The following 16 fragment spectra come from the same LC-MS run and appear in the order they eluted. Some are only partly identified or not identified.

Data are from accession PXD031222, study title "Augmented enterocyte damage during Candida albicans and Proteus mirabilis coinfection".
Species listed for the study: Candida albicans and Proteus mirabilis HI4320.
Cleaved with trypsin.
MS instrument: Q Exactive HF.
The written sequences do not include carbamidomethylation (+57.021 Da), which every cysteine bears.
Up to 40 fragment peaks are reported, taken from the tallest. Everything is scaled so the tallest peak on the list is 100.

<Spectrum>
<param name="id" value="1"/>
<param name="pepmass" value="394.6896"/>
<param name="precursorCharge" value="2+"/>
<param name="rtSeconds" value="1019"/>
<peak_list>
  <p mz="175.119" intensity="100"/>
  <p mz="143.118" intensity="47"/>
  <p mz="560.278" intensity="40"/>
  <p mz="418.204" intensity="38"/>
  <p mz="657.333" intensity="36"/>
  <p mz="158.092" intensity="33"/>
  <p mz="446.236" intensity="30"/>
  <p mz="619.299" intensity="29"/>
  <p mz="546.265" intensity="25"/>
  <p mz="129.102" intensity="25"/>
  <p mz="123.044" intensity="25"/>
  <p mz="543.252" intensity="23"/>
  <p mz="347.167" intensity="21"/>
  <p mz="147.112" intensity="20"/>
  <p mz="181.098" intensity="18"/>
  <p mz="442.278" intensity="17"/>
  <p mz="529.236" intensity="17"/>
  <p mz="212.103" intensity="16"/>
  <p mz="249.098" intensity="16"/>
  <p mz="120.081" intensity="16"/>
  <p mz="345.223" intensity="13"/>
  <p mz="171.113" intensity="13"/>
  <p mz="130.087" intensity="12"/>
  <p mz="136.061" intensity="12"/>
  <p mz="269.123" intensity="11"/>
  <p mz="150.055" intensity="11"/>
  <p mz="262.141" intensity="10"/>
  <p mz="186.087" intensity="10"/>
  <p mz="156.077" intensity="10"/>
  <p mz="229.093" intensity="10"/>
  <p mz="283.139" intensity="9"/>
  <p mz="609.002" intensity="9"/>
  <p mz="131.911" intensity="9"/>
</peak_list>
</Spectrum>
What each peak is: y1+ at 175.119, y5+ at 560.278, y6+ at 657.333, y1-NH3+ at 158.092, y4+ at 446.236, y5-NH3+ at 543.252, int PNA at 283.139
Best match: MPNAAER
ID confidence: probable, 85%
Lower-ranked matches: anything else (outside chance, 15%)
Chemical formula: C31H53N11O11S; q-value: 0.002

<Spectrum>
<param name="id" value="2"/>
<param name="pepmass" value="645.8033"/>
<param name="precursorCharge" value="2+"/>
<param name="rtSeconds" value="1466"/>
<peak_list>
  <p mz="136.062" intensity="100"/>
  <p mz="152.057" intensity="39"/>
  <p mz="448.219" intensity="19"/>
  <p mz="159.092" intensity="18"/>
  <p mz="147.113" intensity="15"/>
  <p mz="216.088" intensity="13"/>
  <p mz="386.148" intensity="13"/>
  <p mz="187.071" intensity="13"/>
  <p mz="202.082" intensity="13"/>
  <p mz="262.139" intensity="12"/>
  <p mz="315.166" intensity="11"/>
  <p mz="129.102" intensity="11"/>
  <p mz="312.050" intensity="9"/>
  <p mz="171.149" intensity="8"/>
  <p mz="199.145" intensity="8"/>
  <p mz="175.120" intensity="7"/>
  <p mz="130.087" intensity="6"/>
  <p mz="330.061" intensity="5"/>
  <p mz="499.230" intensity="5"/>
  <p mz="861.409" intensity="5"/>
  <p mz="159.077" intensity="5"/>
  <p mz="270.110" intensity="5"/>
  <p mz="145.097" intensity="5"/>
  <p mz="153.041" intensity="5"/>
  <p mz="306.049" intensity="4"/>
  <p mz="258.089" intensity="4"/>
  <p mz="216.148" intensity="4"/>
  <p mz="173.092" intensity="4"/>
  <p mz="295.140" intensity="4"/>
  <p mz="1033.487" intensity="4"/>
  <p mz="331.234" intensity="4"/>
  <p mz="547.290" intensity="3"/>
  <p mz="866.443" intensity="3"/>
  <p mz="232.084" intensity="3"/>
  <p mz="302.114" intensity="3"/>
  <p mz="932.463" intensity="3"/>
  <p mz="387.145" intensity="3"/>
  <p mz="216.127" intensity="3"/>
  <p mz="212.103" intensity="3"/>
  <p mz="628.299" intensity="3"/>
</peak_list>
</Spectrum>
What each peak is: no assignments
Best match: no confident match

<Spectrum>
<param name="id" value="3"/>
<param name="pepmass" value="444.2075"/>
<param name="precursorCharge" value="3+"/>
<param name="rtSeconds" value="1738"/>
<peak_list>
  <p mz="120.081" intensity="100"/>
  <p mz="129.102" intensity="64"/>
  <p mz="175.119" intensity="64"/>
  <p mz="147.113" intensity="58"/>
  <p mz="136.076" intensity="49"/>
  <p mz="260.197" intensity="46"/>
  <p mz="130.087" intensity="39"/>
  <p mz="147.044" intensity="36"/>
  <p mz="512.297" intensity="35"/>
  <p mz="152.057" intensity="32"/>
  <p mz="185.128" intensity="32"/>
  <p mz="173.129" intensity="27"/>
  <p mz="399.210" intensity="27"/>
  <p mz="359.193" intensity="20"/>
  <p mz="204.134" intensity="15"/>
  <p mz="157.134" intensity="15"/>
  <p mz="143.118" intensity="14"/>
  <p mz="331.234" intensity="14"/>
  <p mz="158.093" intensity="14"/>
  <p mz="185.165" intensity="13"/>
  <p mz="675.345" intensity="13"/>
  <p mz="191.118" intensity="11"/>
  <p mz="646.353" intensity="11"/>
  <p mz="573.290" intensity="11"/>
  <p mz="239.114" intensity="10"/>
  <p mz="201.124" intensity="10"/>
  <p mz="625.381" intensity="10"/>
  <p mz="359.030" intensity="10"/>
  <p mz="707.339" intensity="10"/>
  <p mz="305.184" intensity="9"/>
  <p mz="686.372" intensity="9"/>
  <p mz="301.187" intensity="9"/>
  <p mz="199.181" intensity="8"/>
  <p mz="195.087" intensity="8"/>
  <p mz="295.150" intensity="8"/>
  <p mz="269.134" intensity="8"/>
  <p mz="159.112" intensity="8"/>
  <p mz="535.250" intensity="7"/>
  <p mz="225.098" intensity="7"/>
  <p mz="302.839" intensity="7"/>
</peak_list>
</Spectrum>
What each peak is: no assignments
Best match: unidentified

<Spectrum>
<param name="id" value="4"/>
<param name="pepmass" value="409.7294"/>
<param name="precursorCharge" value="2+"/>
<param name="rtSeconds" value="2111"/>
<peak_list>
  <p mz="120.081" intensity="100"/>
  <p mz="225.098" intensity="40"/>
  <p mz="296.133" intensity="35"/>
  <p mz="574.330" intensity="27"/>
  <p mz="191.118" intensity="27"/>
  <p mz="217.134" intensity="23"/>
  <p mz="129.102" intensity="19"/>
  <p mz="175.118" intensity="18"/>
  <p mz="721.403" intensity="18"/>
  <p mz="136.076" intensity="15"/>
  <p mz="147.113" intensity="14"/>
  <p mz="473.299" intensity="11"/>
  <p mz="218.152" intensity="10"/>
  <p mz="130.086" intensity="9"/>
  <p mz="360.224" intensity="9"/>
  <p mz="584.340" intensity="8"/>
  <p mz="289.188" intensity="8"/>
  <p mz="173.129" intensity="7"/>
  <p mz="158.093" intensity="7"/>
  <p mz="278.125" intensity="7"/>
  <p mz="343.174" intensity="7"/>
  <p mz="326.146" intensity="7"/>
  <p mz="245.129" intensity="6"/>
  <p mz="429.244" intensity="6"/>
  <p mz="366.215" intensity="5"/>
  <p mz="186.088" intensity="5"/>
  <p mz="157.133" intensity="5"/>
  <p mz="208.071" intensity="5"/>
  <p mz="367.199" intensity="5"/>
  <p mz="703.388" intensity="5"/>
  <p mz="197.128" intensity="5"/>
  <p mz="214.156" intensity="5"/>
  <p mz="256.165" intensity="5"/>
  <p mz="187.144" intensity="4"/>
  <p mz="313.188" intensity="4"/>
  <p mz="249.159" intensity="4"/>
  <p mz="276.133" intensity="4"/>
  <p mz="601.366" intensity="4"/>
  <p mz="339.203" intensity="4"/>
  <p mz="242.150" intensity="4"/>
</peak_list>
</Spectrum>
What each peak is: imm. F at 120.081, y5+ at 574.330, a2+ at 217.134, y1+ at 175.118, y6+ at 721.403, y1-NH3+ at 158.093, y3-NH3+ at 343.174, b2+ at 245.129, int GQ at 186.088, y6-H2O+ at 703.388
Best match: PFTLGQR
ID confidence: uncertain, 40%
Lower-ranked matches: anything else (uncertain, 60%)

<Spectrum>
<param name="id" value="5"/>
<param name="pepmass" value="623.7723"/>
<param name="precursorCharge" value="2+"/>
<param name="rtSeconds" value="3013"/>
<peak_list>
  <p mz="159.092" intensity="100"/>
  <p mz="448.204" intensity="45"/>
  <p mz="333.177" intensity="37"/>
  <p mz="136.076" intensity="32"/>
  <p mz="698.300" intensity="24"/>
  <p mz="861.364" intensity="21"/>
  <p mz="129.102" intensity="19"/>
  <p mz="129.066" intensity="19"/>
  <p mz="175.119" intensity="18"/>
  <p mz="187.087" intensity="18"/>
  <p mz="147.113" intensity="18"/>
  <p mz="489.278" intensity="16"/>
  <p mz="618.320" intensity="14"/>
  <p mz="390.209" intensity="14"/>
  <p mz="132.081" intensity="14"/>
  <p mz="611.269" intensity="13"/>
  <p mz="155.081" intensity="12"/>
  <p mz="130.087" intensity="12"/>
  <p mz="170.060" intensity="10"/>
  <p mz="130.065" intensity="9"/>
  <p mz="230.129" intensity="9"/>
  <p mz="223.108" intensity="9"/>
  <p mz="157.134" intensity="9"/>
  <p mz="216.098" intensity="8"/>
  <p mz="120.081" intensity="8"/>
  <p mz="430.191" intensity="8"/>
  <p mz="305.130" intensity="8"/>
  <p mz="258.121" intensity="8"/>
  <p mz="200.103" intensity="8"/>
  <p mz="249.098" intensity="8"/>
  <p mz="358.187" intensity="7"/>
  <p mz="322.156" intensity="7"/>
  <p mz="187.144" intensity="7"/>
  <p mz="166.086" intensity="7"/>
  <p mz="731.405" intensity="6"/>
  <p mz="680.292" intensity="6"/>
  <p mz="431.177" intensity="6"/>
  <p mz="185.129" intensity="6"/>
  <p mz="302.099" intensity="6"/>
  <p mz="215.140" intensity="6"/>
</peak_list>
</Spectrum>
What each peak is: no assignments
Best match: unidentified

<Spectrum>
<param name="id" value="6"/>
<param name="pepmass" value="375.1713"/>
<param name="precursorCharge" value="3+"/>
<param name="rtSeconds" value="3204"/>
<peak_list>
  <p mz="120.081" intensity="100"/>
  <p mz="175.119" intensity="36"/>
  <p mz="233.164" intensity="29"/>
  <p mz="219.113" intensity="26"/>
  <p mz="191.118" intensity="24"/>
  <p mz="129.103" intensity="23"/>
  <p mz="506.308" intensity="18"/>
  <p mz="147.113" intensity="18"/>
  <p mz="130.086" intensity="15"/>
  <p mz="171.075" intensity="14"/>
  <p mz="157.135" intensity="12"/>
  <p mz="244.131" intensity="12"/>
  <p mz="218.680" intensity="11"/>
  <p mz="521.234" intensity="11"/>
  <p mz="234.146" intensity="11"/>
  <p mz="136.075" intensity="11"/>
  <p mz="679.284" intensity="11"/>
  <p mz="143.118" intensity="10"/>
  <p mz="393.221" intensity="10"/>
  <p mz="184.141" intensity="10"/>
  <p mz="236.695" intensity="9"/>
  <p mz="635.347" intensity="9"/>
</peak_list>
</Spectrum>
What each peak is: no assignments
Best match: none found

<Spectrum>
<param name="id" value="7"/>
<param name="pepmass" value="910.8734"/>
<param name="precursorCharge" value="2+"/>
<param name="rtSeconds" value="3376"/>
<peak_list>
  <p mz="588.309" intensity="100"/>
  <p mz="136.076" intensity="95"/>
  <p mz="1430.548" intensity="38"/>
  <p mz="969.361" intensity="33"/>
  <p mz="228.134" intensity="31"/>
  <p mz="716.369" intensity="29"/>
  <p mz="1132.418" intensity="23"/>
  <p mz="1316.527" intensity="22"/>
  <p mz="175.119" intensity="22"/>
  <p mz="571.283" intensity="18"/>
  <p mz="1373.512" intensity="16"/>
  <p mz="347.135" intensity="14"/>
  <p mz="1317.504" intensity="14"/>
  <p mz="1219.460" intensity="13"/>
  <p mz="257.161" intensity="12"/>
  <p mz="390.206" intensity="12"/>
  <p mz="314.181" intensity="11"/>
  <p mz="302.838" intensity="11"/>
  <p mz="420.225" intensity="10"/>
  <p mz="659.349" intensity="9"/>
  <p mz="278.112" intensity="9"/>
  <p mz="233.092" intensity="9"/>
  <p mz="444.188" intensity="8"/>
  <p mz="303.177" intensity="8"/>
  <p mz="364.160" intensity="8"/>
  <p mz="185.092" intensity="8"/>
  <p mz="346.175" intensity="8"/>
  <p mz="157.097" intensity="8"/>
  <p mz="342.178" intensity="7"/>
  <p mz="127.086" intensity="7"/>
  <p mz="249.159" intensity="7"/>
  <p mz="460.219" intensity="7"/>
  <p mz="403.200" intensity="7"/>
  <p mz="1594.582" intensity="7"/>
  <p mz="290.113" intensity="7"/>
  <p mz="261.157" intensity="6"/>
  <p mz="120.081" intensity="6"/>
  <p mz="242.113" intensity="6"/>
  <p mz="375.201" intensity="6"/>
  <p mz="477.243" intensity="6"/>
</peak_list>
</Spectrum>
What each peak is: no assignments
Best match: unidentified

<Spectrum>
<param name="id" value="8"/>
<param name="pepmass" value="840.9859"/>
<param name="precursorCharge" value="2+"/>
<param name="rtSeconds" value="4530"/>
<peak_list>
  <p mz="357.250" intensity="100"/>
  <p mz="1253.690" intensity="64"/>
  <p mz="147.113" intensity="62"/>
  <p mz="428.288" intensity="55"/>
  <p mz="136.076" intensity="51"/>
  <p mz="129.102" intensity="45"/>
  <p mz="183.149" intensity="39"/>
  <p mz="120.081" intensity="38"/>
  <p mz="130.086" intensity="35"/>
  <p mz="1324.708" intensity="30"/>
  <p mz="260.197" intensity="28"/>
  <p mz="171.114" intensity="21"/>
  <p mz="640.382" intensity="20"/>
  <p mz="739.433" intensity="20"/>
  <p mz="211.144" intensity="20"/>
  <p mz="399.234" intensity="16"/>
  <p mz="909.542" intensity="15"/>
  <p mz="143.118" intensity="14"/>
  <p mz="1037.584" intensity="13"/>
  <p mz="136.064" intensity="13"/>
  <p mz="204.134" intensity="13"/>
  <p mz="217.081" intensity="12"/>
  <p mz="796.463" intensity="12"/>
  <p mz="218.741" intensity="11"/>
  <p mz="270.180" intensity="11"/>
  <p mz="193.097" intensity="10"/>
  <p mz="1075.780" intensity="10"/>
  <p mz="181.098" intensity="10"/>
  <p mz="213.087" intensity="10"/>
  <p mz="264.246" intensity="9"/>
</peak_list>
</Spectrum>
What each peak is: no assignments
Best match: no reliable match

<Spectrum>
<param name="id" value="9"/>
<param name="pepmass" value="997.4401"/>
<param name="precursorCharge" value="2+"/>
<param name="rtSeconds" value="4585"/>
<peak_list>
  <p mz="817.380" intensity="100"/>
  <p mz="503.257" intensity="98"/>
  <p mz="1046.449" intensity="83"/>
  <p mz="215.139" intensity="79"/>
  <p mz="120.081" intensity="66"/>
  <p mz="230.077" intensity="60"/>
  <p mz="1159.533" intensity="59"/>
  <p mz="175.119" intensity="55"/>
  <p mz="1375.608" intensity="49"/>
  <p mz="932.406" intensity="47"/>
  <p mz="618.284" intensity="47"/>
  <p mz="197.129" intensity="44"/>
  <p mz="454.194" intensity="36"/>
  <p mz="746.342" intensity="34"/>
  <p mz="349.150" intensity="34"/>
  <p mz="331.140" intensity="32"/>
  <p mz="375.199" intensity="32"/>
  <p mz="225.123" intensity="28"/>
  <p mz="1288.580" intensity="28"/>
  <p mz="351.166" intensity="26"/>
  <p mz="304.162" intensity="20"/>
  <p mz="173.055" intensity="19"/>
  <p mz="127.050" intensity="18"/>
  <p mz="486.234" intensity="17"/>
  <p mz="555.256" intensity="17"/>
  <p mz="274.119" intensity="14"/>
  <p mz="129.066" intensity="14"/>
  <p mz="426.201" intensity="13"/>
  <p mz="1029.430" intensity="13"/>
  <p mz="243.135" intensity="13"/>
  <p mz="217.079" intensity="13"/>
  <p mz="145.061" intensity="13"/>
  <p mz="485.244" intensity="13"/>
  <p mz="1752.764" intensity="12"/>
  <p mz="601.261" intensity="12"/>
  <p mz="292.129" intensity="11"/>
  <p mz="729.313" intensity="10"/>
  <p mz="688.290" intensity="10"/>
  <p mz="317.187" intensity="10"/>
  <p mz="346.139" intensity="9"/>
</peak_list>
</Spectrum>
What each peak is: no assignments
Best match: none found

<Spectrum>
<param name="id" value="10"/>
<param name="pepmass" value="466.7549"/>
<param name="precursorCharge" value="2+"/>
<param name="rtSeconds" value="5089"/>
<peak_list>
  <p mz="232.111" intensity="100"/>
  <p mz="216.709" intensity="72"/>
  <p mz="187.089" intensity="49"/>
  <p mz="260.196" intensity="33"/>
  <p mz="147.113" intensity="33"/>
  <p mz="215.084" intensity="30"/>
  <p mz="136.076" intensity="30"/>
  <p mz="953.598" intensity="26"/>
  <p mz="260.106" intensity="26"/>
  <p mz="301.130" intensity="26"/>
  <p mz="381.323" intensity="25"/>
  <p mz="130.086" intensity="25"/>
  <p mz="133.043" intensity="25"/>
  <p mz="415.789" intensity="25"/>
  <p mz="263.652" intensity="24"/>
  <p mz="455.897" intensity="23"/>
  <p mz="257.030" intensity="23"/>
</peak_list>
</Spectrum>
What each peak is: a2+ at 232.111, y2+ at 260.196, y1+ at 147.113, b2+ at 260.106, int WN at 301.130, y1-NH3+ at 130.086, a1+ at 133.043
Best match: CVWNLLK
ID confidence: outside chance, 35%
Lower-ranked matches: anything else (favoured, 65%)

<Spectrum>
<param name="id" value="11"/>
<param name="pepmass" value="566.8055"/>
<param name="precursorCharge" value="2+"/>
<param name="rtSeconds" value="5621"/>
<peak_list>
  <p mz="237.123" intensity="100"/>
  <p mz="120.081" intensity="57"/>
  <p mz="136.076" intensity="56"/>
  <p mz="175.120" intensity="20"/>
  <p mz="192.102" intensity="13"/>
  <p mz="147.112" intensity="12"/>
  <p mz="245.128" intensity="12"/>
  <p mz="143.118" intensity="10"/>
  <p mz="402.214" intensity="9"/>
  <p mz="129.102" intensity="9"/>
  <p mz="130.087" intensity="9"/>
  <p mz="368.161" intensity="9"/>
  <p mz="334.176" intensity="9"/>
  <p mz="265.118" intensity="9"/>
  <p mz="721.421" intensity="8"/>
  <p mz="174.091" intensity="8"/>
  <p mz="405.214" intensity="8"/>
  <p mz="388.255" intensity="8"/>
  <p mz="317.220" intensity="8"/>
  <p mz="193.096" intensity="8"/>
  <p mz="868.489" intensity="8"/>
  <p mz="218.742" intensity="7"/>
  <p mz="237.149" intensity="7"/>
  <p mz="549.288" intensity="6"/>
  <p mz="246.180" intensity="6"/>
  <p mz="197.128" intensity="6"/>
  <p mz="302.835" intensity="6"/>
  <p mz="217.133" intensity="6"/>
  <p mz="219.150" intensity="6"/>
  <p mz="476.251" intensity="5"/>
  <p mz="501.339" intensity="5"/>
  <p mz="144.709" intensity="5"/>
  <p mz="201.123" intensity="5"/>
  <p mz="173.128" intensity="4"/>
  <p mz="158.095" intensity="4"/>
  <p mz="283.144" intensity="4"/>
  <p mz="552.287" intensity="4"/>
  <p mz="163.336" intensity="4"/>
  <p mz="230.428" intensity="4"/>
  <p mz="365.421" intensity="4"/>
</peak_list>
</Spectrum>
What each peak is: no assignments
Best match: no reliable match

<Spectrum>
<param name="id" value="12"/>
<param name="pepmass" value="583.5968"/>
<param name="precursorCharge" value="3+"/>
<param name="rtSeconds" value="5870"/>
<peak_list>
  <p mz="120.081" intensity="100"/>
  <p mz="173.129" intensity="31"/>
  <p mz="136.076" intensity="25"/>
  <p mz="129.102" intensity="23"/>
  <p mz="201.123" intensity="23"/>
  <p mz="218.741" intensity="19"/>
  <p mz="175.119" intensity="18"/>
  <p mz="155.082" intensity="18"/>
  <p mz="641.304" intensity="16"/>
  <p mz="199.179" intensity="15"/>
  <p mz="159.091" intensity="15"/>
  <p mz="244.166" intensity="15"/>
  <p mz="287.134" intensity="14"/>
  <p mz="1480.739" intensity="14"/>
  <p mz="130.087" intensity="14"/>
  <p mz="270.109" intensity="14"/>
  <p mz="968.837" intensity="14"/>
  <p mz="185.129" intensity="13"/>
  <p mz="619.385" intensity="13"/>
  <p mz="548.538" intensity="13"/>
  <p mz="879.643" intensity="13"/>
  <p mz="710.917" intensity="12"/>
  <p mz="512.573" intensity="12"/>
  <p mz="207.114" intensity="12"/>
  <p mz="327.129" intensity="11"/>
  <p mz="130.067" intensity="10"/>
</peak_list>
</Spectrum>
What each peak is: no assignments
Best match: none found

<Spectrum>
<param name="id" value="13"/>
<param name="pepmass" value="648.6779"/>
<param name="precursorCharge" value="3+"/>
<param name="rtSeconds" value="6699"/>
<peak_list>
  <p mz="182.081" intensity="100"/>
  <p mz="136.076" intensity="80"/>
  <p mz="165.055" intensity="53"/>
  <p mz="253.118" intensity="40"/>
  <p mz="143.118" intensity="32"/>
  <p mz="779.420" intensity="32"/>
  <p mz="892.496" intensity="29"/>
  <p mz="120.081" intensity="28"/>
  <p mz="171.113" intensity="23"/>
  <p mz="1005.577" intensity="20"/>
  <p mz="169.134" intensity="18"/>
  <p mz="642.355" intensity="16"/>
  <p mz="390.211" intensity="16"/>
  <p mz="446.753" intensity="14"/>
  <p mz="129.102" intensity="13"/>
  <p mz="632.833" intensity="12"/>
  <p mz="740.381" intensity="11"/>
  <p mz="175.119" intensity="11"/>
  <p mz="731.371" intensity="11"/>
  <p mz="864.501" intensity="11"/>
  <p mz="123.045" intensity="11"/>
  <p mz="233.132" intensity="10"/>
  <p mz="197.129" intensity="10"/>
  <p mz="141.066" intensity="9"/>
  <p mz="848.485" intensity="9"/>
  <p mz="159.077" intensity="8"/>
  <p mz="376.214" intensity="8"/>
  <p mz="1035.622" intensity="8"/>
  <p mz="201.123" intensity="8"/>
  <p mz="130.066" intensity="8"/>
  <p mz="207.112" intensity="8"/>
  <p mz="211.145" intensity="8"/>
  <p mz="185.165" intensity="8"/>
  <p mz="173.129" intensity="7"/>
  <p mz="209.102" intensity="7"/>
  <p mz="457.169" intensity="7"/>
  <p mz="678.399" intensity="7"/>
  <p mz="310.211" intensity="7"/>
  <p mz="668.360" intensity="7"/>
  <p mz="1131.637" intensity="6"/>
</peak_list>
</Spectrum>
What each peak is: no assignments
Best match: no reliable match

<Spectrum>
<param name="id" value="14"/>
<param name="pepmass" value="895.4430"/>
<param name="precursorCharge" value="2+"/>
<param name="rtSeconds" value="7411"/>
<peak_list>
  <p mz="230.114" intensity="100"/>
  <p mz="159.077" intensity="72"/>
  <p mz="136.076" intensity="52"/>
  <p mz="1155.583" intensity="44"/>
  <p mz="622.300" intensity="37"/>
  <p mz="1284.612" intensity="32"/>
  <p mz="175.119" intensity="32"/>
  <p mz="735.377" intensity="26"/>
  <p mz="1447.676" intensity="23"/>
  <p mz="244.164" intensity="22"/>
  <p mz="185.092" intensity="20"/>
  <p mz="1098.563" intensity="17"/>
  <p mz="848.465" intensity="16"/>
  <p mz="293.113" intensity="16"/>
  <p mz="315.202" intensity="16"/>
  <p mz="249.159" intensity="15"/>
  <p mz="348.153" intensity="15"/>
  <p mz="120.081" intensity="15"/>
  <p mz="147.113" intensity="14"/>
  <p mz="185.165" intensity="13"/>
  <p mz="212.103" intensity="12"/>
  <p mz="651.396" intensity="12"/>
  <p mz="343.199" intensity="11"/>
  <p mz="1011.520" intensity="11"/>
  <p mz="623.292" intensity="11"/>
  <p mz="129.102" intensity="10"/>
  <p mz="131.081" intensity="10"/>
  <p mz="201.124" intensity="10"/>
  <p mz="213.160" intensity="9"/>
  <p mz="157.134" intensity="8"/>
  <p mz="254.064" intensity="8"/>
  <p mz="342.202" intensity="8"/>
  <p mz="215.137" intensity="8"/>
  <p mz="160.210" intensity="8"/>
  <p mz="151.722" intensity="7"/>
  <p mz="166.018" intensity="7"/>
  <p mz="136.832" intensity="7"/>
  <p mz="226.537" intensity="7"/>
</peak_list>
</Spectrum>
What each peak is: no assignments
Best match: unassigned

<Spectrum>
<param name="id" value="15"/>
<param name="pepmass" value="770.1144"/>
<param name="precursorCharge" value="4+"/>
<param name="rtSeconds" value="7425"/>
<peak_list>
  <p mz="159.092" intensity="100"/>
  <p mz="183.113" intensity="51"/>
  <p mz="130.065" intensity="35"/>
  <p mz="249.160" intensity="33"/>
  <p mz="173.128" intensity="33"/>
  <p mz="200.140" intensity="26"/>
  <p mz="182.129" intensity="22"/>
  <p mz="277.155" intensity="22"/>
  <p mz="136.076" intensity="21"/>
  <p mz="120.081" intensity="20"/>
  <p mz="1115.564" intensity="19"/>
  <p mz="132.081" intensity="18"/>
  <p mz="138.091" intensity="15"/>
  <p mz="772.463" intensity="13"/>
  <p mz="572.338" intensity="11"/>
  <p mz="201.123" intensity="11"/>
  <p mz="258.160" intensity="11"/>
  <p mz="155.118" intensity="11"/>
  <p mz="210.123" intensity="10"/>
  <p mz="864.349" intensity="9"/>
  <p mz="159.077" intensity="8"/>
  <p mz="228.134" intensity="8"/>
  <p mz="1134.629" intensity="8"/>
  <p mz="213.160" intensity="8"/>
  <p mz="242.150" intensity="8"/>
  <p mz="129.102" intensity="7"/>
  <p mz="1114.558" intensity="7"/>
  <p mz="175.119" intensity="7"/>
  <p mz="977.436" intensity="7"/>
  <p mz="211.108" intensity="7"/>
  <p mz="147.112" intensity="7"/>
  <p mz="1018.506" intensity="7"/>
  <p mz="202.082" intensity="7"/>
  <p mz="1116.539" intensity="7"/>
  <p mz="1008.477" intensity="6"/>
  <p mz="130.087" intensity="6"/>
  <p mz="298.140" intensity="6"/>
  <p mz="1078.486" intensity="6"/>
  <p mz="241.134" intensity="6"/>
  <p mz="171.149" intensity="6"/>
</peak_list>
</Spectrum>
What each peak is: no assignments
Best match: no peptide assigned

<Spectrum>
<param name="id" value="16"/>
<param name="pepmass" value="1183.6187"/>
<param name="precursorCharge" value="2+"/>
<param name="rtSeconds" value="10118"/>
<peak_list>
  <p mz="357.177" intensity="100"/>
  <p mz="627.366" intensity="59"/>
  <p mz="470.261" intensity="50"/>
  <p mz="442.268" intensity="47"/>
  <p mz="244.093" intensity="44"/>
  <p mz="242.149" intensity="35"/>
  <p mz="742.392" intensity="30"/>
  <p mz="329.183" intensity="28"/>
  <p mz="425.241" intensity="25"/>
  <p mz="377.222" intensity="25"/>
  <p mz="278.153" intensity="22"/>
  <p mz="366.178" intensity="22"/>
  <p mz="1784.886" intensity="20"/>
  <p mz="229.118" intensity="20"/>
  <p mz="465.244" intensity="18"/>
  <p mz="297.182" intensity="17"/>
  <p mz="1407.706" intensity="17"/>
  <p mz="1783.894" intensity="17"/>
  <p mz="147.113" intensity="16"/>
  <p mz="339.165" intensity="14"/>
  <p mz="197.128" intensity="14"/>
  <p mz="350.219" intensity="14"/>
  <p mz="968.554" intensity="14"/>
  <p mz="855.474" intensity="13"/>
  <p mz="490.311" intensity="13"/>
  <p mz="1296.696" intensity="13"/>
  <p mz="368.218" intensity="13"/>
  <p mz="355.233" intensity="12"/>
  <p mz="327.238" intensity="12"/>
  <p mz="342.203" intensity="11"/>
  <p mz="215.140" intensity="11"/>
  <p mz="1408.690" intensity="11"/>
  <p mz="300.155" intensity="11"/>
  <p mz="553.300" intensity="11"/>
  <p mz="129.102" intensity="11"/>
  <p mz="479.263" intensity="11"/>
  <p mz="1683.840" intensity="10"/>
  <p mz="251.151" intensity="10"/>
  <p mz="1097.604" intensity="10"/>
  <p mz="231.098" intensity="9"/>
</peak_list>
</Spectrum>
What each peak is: y16+ isotope at 1784.886, y16+ at 1783.894, y1+ at 147.113, y1-H2O+ at 129.102
Best match: AQIRNTFTLIDGESRDSTITK
ID confidence: uncertain, 55%
Lower-ranked matches: NEILLKFLVADDYNLELSEK (outside chance, 15%); anything else (outside chance, 30%)
The fragments do not clearly separate these candidates.